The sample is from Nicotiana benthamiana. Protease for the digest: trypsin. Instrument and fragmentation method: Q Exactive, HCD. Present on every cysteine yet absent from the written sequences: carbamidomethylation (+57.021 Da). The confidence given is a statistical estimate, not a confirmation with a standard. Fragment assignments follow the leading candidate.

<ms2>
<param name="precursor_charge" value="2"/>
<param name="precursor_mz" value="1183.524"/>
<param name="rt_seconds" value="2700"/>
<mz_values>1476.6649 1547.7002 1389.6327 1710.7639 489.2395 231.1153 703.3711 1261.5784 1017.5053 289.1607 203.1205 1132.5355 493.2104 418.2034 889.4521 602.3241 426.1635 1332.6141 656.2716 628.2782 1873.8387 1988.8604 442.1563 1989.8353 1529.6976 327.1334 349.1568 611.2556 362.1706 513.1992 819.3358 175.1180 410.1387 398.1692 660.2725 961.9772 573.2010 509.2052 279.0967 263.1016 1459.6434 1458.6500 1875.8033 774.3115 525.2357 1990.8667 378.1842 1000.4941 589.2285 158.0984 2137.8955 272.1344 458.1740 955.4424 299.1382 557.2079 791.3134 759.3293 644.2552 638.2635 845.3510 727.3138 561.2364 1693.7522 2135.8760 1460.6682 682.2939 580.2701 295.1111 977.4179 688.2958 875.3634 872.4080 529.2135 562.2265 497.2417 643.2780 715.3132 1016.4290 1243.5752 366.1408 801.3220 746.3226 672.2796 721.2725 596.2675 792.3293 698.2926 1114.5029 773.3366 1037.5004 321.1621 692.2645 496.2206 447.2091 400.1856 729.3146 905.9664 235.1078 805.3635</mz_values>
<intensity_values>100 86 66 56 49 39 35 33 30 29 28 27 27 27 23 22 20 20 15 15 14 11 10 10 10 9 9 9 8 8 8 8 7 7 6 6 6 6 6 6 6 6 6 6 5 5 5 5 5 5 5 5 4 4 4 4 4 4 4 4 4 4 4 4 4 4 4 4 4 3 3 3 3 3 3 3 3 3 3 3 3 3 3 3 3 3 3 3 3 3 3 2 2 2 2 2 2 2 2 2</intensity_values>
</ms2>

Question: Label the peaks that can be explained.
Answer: 175.1180 y1, 203.1205 a2, 231.1153 b2, 235.1078 internal YA, 263.1016 internal FD, 272.1344 y2-NH3, 279.0967 internal DY, 289.1607 y2, 299.1382 internal YY-CO, 327.1334 internal YY, 362.1706 internal VFD, 378.1842 b3, 398.1692 internal YYA, 418.2034 y3, 426.1635 internal FDY, 442.1563 internal DYY, 489.2395 y4, 493.2104 b4, 513.1992 internal DYYA, 525.2357 internal VFDY, 589.2285 internal FDYY, 602.3241 y5, 628.2782 a5, 638.2635 b5-H2O, 656.2716 b5, 703.3711 y6, 801.3220 b6-H2O, 819.3358 b6, 889.4521 y7, 1017.5053 y8, 1132.5355 y9, 1243.5752 y10-H2O, 1261.5784 y10, 1332.6141 y11, 1389.6327 y12, 1458.6500 y13-H2O, 1459.6434 y13-NH3, 1476.6649 y13, 1529.6976 y14-H2O, 1547.7002 y14, 1693.7522 y15-NH3, 1710.7639 y15, 1873.8387 y16, 1988.8604 y17

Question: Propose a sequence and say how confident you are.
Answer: MVFDYYASGAEDQWTLAENR
Confidence: secure

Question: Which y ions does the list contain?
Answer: y1, y2, y3, y4, y5, y6, y7, y8, y9, y10, y11, y12, y13, y14, y15, y16 and y17.

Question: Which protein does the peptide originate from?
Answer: (S)-2-hydroxy-acid oxidase (LOC104232443, A0A1U7WZD9, Nicotiana sylvestris), residues 21 to 40 (shared; other genes: 5).

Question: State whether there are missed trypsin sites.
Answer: Missed sites: 0.